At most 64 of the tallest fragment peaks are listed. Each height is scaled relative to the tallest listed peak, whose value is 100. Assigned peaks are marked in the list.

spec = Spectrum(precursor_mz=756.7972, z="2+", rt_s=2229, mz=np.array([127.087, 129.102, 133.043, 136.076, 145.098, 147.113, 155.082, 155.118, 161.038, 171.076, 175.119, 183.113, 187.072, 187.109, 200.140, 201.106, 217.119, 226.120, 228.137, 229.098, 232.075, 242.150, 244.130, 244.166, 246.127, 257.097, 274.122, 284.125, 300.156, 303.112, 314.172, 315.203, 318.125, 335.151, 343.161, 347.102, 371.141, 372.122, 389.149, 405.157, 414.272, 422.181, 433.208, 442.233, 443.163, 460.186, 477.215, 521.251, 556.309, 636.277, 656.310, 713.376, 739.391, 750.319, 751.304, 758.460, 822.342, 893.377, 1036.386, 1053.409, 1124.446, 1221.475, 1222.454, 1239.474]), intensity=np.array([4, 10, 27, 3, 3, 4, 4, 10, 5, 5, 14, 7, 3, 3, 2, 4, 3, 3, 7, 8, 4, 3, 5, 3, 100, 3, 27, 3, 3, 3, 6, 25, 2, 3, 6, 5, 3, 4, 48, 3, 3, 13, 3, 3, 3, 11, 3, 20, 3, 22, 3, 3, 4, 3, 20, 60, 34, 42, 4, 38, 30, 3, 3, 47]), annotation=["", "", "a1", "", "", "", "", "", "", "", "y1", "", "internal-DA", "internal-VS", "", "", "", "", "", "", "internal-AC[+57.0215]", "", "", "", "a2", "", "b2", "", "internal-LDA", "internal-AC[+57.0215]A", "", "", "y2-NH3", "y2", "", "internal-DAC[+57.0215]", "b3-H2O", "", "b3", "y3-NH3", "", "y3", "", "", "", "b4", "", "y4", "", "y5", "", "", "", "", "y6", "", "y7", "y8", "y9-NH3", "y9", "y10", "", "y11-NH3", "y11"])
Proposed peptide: C[+57.0215]LDAC[+57.0215]AADDVSC[+57.0215]R - 0.99
Chemical formula: C56H93N19O24S3
Mass error: -0.3 ppm
Matched intensity: 69%
Bond coverage: 11 of 12
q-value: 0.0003
Neutral mass: 1511.580 Da
Order not fixed by the main ion series: C1-L2

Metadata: The sample was sourced from Sporothrix sp. EVs lyophilized, bead-lysed in 8 M urea, reduced (DTT), alkylated (iodoacetamide), trypsin-digested, stage-tip desalted; nanoLC C18 90-min gradient on Orbitrap Exploris 480, DDA with HCD. The peptides result from digestion with trypsin. Acquisition: HCD on Orbitrap Exploris 480.